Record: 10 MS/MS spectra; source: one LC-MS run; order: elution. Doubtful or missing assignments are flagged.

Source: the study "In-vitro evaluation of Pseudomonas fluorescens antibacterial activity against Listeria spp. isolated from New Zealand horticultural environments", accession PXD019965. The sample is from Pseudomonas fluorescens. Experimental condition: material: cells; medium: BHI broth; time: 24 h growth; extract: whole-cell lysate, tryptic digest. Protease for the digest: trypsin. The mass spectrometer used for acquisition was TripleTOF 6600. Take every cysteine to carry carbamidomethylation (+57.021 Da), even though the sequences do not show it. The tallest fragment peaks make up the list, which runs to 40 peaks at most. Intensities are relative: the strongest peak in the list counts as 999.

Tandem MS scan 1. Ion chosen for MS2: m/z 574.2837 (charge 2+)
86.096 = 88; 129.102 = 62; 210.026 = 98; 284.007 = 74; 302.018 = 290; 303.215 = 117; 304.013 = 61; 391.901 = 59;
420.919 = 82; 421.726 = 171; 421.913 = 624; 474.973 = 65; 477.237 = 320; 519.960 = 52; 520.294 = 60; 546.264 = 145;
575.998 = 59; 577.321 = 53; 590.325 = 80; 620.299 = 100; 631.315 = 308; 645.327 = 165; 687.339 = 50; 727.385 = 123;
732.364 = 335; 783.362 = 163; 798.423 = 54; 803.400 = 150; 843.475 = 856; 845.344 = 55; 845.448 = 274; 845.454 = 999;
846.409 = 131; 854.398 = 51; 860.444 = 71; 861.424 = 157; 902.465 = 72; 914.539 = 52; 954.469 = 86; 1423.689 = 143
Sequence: AMFAHATDKR
Confidence: highly likely
Could also be: none found
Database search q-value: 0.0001
Source protein: NADP-dependent malic enzyme (BFW87_13570, A0A1B3DJ80)
Taxon: Pseudomonas fluorescens
Stretches of unproven order: A1-F3, A6-D8, K9-R10
Fragment ions:
86.096 = 88 unassigned; 129.102 = 62 unassigned; 210.026 = 98 unassigned; 284.007 = 74 unassigned; 302.018 = 290 unassigned; 303.215 = 117 y2; 304.013 = 61 unassigned; 391.901 = 59 unassigned;
420.919 = 82 unassigned; 421.726 = 171 unassigned; 421.913 = 624 unassigned; 474.973 = 65 unassigned; 477.237 = 320 unassigned; 519.960 = 52 unassigned; 520.294 = 60 unassigned; 546.264 = 145 unassigned;
575.998 = 59 unassigned; 577.321 = 53 unassigned; 590.325 = 80 y5; 620.299 = 100 unassigned; 631.315 = 308 unassigned; 645.327 = 165 unassigned; 687.339 = 50 unassigned; 727.385 = 123 y6;
732.364 = 335 unassigned; 783.362 = 163 unassigned; 798.423 = 54 y7; 803.400 = 150 unassigned; 843.475 = 856 unassigned; 845.344 = 55 unassigned; 845.448 = 274 unassigned; 845.454 = 999 unassigned;
846.409 = 131 unassigned; 854.398 = 51 unassigned; 860.444 = 71 unassigned; 861.424 = 157 unassigned; 902.465 = 72 unassigned; 914.539 = 52 unassigned; 954.469 = 86 unassigned; 1423.689 = 143 unassigned

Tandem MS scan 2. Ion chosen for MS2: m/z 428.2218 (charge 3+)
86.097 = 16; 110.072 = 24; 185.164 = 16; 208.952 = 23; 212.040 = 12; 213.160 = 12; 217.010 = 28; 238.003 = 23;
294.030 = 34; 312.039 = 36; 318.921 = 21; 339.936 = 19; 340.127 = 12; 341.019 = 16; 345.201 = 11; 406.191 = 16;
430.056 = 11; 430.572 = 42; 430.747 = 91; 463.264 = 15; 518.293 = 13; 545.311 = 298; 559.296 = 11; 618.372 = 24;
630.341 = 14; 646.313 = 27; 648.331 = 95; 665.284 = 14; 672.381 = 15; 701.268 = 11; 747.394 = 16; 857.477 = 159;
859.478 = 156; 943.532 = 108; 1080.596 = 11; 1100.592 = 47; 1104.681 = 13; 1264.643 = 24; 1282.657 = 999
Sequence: SDHPIDISSRR
Confidence: about even
Could also be: SDHPIDLSSRR [about even]
These differ only by I and L, which have the same mass.
Fragment ions (best match):
86.097 = 16 L/I immonium; 110.072 = 24 H immonium; 185.164 = 16 unassigned; 208.952 = 23 unassigned; 212.040 = 12 unassigned; 213.160 = 12 unassigned; 217.010 = 28 unassigned; 238.003 = 23 unassigned;
294.030 = 34 unassigned; 312.039 = 36 unassigned; 318.921 = 21 unassigned; 339.936 = 19 unassigned; 340.127 = 12 b3; 341.019 = 16 unassigned; 345.201 = 11 unassigned; 406.191 = 16 unassigned;
430.056 = 11 unassigned; 430.572 = 42 unassigned; 430.747 = 91 unassigned; 463.264 = 15 y8-H2O(2+); 518.293 = 13 unassigned; 545.311 = 298 unassigned; 559.296 = 11 unassigned; 618.372 = 24 y5;
630.341 = 14 unassigned; 646.313 = 27 unassigned; 648.331 = 95 unassigned; 665.284 = 14 unassigned; 672.381 = 15 unassigned; 701.268 = 11 unassigned; 747.394 = 16 unassigned; 857.477 = 159 unassigned;
859.478 = 156 unassigned; 943.532 = 108 y8; 1080.596 = 11 y9; 1100.592 = 47 unassigned; 1104.681 = 13 unassigned; 1264.643 = 24 unassigned; 1282.657 = 999 precursor

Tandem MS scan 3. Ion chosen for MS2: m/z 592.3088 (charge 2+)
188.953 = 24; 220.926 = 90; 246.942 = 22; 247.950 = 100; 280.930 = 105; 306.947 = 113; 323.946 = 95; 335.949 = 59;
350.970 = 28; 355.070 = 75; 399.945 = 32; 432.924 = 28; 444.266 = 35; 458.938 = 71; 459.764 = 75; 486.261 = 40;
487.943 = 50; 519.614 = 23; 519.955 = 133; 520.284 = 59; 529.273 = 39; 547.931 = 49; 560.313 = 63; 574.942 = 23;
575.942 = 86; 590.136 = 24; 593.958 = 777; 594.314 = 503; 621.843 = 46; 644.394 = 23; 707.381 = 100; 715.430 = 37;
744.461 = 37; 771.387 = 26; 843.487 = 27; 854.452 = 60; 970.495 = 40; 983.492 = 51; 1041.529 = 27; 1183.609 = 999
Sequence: VTEFFGKEAR
Confidence: highly likely
Could also be: none found
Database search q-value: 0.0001
Source protein: Chaperone protein DnaK (dnaK, C3K275)
Taxon: Pseudomonas fluorescens
Stretches of unproven order: V1-T2, G6-R10
Fragment ions:
188.953 = 24 unassigned; 220.926 = 90 unassigned; 246.942 = 22 unassigned; 247.950 = 100 unassigned; 280.930 = 105 unassigned; 306.947 = 113 unassigned; 323.946 = 95 unassigned; 335.949 = 59 unassigned;
350.970 = 28 unassigned; 355.070 = 75 unassigned; 399.945 = 32 unassigned; 432.924 = 28 unassigned; 444.266 = 35 unassigned; 458.938 = 71 unassigned; 459.764 = 75 unassigned; 486.261 = 40 y4-NH3;
487.943 = 50 unassigned; 519.614 = 23 unassigned; 519.955 = 133 unassigned; 520.284 = 59 unassigned; 529.273 = 39 unassigned; 547.931 = 49 unassigned; 560.313 = 63 y5; 574.942 = 23 unassigned;
575.942 = 86 unassigned; 590.136 = 24 unassigned; 593.958 = 777 unassigned; 594.314 = 503 unassigned; 621.843 = 46 unassigned; 644.394 = 23 unassigned; 707.381 = 100 y6; 715.430 = 37 unassigned;
744.461 = 37 unassigned; 771.387 = 26 unassigned; 843.487 = 27 unassigned; 854.452 = 60 y7; 970.495 = 40 unassigned; 983.492 = 51 y8; 1041.529 = 27 unassigned; 1183.609 = 999 precursor

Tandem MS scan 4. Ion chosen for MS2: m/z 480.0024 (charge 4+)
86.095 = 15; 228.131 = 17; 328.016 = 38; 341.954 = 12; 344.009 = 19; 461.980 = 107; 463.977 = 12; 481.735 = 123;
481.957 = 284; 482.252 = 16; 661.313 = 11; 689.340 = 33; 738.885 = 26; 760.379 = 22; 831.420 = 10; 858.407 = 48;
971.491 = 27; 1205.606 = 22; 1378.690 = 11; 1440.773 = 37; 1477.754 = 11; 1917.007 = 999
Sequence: LNNVVATPHIGSATHETR
Confidence: highly likely
Could also be: none found
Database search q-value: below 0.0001
Stretches of unproven order: L1-N2, N3-V4, A6-T7, P8-H9, G11-R18
Fragment ions:
86.095 = 15 L/I immonium; 228.131 = 17 b2; 328.016 = 38 unassigned; 341.954 = 12 unassigned; 344.009 = 19 unassigned; 461.980 = 107 unassigned; 463.977 = 12 unassigned; 481.735 = 123 unassigned;
481.957 = 284 unassigned; 482.252 = 16 unassigned; 661.313 = 11 unassigned; 689.340 = 33 y13(2+); 738.885 = 26 y14(2+); 760.379 = 22 unassigned; 831.420 = 10 unassigned; 858.407 = 48 y8;
971.491 = 27 y9; 1205.606 = 22 y11; 1378.690 = 11 unassigned; 1440.773 = 37 unassigned; 1477.754 = 11 unassigned; 1917.007 = 999 precursor

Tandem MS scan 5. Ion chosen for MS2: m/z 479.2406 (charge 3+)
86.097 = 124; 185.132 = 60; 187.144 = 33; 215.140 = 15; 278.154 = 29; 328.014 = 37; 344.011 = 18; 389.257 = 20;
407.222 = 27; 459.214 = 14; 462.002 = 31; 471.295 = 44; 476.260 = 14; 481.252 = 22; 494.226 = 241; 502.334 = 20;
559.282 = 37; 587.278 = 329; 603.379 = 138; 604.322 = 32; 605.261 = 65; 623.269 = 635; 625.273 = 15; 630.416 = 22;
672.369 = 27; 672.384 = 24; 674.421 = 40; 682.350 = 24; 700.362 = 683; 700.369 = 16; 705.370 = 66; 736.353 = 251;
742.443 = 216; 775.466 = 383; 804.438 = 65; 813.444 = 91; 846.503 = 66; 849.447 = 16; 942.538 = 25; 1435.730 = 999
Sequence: ATREELLESEMK
Confidence: highly likely
Could also be: none found
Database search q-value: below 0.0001
Source protein: Phosphogluconate dehydratase (edd, A0A5E6TAI2)
Taxon: Pseudomonas fluorescens
Stretches of unproven order: A1-E5, S9-E10, M11-K12
Fragment ions:
86.097 = 124 L/I immonium; 185.132 = 60 unassigned; 187.144 = 33 unassigned; 215.140 = 15 unassigned; 278.154 = 29 y2; 328.014 = 37 unassigned; 344.011 = 18 unassigned; 389.257 = 20 unassigned;
407.222 = 27 b7(2+); 459.214 = 14 unassigned; 462.002 = 31 unassigned; 471.295 = 44 unassigned; 476.260 = 14 unassigned; 481.252 = 22 unassigned; 494.226 = 241 y4; 502.334 = 20 unassigned;
559.282 = 37 a5; 587.278 = 329 b5; 603.379 = 138 unassigned; 604.322 = 32 unassigned; 605.261 = 65 y5-H2O; 623.269 = 635 y5; 625.273 = 15 unassigned; 630.416 = 22 unassigned;
672.369 = 27 a6; 672.384 = 24 unassigned; 674.421 = 40 unassigned; 682.350 = 24 b6-H2O; 700.362 = 683 b6; 700.369 = 16 unassigned; 705.370 = 66 unassigned; 736.353 = 251 y6;
742.443 = 216 unassigned; 775.466 = 383 unassigned; 804.438 = 65 unassigned; 813.444 = 91 b7; 846.503 = 66 unassigned; 849.447 = 16 y7; 942.538 = 25 unassigned; 1435.730 = 999 unassigned

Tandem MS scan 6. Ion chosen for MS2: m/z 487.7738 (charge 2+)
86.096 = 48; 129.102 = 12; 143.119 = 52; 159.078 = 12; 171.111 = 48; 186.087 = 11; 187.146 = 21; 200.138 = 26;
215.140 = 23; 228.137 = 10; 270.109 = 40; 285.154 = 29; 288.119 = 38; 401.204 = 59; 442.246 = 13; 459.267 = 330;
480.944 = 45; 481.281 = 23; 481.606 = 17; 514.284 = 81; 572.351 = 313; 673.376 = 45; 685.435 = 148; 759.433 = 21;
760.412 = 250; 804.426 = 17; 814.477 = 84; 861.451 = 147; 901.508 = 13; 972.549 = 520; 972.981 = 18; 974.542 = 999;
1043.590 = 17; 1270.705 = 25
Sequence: LTSWQIAR
Confidence: highly likely
Could also be: none found
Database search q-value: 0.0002
Source protein: Acetyl-coenzyme A carboxylase carboxyl transferase subunit alpha (accA, Q3KH96)
Taxon: Pseudomonas fluorescens
Stretches of unproven order: W4-R8
Fragment ions:
86.096 = 48 L/I immonium; 129.102 = 12 unassigned; 143.119 = 52 unassigned; 159.078 = 12 unassigned; 171.111 = 48 unassigned; 186.087 = 11 unassigned; 187.146 = 21 a2; 200.138 = 26 unassigned;
215.140 = 23 b2; 228.137 = 10 unassigned; 270.109 = 40 unassigned; 285.154 = 29 unassigned; 288.119 = 38 unassigned; 401.204 = 59 unassigned; 442.246 = 13 unassigned; 459.267 = 330 unassigned;
480.944 = 45 unassigned; 481.281 = 23 unassigned; 481.606 = 17 unassigned; 514.284 = 81 unassigned; 572.351 = 313 unassigned; 673.376 = 45 y5; 685.435 = 148 unassigned; 759.433 = 21 unassigned;
760.412 = 250 y6; 804.426 = 17 unassigned; 814.477 = 84 unassigned; 861.451 = 147 y7; 901.508 = 13 unassigned; 972.549 = 520 unassigned; 972.981 = 18 unassigned; 974.542 = 999 precursor;
1043.590 = 17 unassigned; 1270.705 = 25 unassigned

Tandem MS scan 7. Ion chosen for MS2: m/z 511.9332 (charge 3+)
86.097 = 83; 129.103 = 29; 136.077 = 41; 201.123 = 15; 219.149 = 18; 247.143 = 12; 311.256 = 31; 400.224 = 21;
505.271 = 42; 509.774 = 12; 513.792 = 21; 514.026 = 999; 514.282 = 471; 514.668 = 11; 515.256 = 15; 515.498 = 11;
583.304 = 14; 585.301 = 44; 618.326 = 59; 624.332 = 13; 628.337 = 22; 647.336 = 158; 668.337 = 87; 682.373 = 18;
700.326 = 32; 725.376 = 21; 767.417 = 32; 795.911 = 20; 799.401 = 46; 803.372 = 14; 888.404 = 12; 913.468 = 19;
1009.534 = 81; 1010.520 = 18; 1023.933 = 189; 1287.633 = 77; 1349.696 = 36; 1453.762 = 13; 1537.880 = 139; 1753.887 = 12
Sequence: FVMDKDGILDPQR
Confidence: highly likely
Could also be: none found
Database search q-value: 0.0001
Stretches of unproven order: F1-V2, M3-K5, D6-I8, P11-R13
Fragment ions:
86.097 = 83 L/I immonium; 129.103 = 29 unassigned; 136.077 = 41 unassigned; 201.123 = 15 unassigned; 219.149 = 18 a2; 247.143 = 12 b2; 311.256 = 31 unassigned; 400.224 = 21 y3;
505.271 = 42 unassigned; 509.774 = 12 unassigned; 513.792 = 21 unassigned; 514.026 = 999 unassigned; 514.282 = 471 unassigned; 514.668 = 11 unassigned; 515.256 = 15 y4; 515.498 = 11 unassigned;
583.304 = 14 unassigned; 585.301 = 44 unassigned; 618.326 = 59 unassigned; 624.332 = 13 unassigned; 628.337 = 22 y5; 647.336 = 158 unassigned; 668.337 = 87 unassigned; 682.373 = 18 unassigned;
700.326 = 32 unassigned; 725.376 = 21 unassigned; 767.417 = 32 unassigned; 795.911 = 20 unassigned; 799.401 = 46 unassigned; 803.372 = 14 unassigned; 888.404 = 12 unassigned; 913.468 = 19 y8;
1009.534 = 81 unassigned; 1010.520 = 18 unassigned; 1023.933 = 189 unassigned; 1287.633 = 77 y11; 1349.696 = 36 unassigned; 1453.762 = 13 unassigned; 1537.880 = 139 unassigned; 1753.887 = 12 unassigned

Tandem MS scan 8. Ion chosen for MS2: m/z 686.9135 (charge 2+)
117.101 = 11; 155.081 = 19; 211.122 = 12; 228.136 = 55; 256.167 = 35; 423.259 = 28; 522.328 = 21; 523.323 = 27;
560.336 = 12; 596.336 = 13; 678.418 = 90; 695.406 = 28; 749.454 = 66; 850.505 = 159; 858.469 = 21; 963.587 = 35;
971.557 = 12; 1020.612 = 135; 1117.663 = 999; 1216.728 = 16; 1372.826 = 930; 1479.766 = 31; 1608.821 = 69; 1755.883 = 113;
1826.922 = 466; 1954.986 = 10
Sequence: VGVPGLTAGVVYLK
Confidence: almost certain
Could also be: none found
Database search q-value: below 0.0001
Stretches of unproven order: V1-G2, G9-V10, Y12-K14
Fragment ions:
117.101 = 11 unassigned; 155.081 = 19 PG internal; 211.122 = 12 unassigned; 228.136 = 55 unassigned; 256.167 = 35 b3; 423.259 = 28 y3; 522.328 = 21 y4; 523.323 = 27 b6;
560.336 = 12 unassigned; 596.336 = 13 unassigned; 678.418 = 90 y6; 695.406 = 28 b8; 749.454 = 66 y7; 850.505 = 159 y8; 858.469 = 21 unassigned; 963.587 = 35 y9;
971.557 = 12 unassigned; 1020.612 = 135 y10; 1117.663 = 999 y11; 1216.728 = 16 y12; 1372.826 = 930 precursor; 1479.766 = 31 unassigned; 1608.821 = 69 unassigned; 1755.883 = 113 unassigned;
1826.922 = 466 unassigned; 1954.986 = 10 unassigned
Another precursor seems to contribute: VQAFEAQLSEYFGGRPVR (3+), giving b2 228.136; y13 1479.766; y14 1608.821; y15 1755.883; y16 1826.922; y17 1954.986

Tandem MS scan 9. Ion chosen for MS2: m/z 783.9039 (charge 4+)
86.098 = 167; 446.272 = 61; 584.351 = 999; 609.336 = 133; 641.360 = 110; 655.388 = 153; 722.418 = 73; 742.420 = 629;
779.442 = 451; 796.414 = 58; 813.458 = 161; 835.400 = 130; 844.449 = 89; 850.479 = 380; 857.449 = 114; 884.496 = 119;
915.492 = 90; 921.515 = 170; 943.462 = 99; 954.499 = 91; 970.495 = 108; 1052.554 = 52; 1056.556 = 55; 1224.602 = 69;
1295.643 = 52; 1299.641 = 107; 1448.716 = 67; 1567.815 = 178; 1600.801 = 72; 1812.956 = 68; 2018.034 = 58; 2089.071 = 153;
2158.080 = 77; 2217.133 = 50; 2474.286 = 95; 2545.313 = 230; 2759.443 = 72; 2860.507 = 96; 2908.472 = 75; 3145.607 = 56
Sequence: ATLLNQPIDWTQLDHVTAACAASAPQLAR
Confidence: highly likely
Could also be: none found
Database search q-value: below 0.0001
Source protein: NADH-quinone oxidoreductase (nuoG, A0A5E6MVN5)
Taxon: Pseudomonas fluorescens
Stretches of unproven order: A1-Q6, P7-A18, P25-R29
Fragment ions:
86.098 = 167 L/I immonium; 446.272 = 61 unassigned; 584.351 = 999 y5; 609.336 = 133 unassigned; 641.360 = 110 b6; 655.388 = 153 y6; 722.418 = 73 unassigned; 742.420 = 629 y7;
779.442 = 451 unassigned; 796.414 = 58 unassigned; 813.458 = 161 y8; 835.400 = 130 unassigned; 844.449 = 89 unassigned; 850.479 = 380 unassigned; 857.449 = 114 unassigned; 884.496 = 119 y9;
915.492 = 90 unassigned; 921.515 = 170 unassigned; 943.462 = 99 unassigned; 954.499 = 91 unassigned; 970.495 = 108 unassigned; 1052.554 = 52 unassigned; 1056.556 = 55 unassigned; 1224.602 = 69 unassigned;
1295.643 = 52 unassigned; 1299.641 = 107 unassigned; 1448.716 = 67 unassigned; 1567.815 = 178 unassigned; 1600.801 = 72 unassigned; 1812.956 = 68 unassigned; 2018.034 = 58 b18; 2089.071 = 153 b19;
2158.080 = 77 unassigned; 2217.133 = 50 unassigned; 2474.286 = 95 unassigned; 2545.313 = 230 unassigned; 2759.443 = 72 unassigned; 2860.507 = 96 unassigned; 2908.472 = 75 unassigned; 3145.607 = 56 unassigned
Another precursor seems to contribute: VKGEWNSAAIAGDMAAGLYGLTR (3+), giving y4 446.272; y5 609.336; y6 722.418; y7 779.442; y8 850.479; y9 921.515; b9 943.462; y10 1052.554; y12 1224.602; y13 1295.643; b13 1299.641

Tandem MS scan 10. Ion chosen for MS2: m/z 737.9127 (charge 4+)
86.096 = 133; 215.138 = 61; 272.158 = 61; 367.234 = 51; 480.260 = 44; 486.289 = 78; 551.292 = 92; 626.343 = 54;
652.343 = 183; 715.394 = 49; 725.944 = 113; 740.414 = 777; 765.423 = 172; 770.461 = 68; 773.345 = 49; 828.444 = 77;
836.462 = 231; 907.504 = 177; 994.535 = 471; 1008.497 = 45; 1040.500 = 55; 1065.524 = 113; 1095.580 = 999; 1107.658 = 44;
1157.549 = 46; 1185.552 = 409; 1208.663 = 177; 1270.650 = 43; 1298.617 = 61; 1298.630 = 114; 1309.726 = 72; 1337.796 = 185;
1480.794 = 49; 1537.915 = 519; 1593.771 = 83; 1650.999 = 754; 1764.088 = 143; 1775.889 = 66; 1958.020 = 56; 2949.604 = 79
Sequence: SEADRLGVNDGALLSLNVAGQTLRLPLR
Confidence: about even
Could also be: none found
Fragment ions:
86.096 = 133 L/I immonium; 215.138 = 61 unassigned; 272.158 = 61 unassigned; 367.234 = 51 unassigned; 480.260 = 44 unassigned; 486.289 = 78 unassigned; 551.292 = 92 unassigned; 626.343 = 54 unassigned;
652.343 = 183 unassigned; 715.394 = 49 unassigned; 725.944 = 113 y13(2+); 740.414 = 777 unassigned; 765.423 = 172 unassigned; 770.461 = 68 unassigned; 773.345 = 49 unassigned; 828.444 = 77 unassigned;
836.462 = 231 unassigned; 907.504 = 177 unassigned; 994.535 = 471 unassigned; 1008.497 = 45 unassigned; 1040.500 = 55 unassigned; 1065.524 = 113 unassigned; 1095.580 = 999 unassigned; 1107.658 = 44 y10-NH3;
1157.549 = 46 a12; 1185.552 = 409 b12; 1208.663 = 177 unassigned; 1270.650 = 43 unassigned; 1298.617 = 61 unassigned; 1298.630 = 114 b13; 1309.726 = 72 unassigned; 1337.796 = 185 y12;
1480.794 = 49 unassigned; 1537.915 = 519 y14; 1593.771 = 83 unassigned; 1650.999 = 754 y15; 1764.088 = 143 y16; 1775.889 = 66 unassigned; 1958.020 = 56 unassigned; 2949.604 = 79 unassigned